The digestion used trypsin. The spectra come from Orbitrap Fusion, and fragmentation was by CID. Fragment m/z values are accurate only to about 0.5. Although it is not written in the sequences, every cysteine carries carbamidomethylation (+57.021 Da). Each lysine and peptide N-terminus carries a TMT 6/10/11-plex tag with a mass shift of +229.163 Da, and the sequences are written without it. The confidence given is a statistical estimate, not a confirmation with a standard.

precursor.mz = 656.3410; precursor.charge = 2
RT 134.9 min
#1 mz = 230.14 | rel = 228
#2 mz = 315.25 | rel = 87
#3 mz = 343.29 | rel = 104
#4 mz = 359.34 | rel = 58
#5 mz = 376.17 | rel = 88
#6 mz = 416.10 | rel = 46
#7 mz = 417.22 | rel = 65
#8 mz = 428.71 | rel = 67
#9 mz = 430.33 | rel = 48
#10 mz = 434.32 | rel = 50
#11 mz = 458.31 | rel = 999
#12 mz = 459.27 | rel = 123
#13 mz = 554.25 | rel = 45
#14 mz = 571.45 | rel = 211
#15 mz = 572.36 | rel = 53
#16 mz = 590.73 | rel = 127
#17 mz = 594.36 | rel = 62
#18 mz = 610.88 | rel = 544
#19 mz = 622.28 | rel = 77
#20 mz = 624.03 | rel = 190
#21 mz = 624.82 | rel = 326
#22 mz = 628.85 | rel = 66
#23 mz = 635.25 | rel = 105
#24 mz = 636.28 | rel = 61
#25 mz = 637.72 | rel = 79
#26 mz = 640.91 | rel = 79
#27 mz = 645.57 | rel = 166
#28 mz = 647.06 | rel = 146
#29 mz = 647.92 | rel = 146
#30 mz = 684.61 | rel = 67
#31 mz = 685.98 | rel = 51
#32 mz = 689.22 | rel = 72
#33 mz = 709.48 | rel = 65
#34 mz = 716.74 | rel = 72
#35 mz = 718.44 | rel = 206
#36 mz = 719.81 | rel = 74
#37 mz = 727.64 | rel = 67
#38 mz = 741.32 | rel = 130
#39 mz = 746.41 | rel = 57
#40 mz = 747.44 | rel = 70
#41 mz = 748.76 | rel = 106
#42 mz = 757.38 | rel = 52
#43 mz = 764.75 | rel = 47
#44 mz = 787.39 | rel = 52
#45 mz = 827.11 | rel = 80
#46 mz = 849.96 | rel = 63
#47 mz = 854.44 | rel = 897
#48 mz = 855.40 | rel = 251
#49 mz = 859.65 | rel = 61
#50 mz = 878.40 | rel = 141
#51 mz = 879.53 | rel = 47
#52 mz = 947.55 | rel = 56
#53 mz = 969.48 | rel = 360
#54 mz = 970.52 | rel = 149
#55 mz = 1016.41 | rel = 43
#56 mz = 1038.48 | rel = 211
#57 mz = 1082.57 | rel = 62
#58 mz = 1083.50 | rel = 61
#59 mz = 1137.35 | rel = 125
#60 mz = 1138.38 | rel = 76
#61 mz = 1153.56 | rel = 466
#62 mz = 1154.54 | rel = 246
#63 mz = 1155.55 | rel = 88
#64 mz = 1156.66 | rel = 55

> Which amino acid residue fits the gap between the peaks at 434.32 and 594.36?
For a gap of 160.04, the match is cysteine (C) with carbamidomethylation, with residue mass 160.03.

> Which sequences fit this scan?
LDIFCCVR
Confidence: high
Not ruled out: none in contention

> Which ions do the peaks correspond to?
458.31 b2, 854.44 y6, 969.48 y7, 855.40 y6 isotope, 571.45 b3, 1038.48 b6, 718.44 b4, 970.52 y7 isotope, 878.40 b5, 741.32 y5, 459.27 b2 isotope, 343.29 b1, 315.25 a1, 417.22 y3-NH3, 594.36 y4, 572.36 b3 isotope, 434.32 y3, 430.33 a2, 879.53 b5 isotope

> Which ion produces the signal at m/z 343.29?
m/z 343.29 = b1; the first residue (L), charge 1+.

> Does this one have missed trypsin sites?
No site was missed.

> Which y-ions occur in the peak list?
y3, y4, y5, y6 and y7.